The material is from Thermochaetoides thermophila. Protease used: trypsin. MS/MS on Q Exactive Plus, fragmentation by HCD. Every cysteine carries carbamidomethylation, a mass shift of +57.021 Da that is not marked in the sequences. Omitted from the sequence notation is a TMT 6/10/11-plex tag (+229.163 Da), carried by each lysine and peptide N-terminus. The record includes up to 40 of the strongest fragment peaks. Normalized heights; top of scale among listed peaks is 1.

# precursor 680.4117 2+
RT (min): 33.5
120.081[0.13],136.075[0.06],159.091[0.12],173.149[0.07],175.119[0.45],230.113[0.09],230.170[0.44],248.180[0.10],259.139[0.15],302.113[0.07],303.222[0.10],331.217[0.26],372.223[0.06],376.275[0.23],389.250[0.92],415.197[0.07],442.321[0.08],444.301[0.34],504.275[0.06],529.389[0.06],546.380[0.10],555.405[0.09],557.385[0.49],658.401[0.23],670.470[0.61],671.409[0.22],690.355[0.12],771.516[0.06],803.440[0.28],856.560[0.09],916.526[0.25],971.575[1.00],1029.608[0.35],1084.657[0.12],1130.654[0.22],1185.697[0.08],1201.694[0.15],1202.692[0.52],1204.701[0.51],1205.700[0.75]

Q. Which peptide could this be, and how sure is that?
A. TLIIWN[Deamidated]LTR - 99%

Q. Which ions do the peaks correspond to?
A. Imm-W 159.091, y1 175.119, whole tag 230.170, y2-NH3 259.139, int. WN[Deamidated] 302.113, a1 303.222, b1 331.217, y3-NH3 372.223, y3 389.250, int. IWN[Deamidated] 415.197, b2 444.301, y4 504.275, a3 529.389, b3 557.385, b4 670.470, precursor-H2O^2 671.409, y5 690.355, y6 803.440, y7 916.526, b6 971.575, y8 1029.608, b7 1084.657, b8 1185.697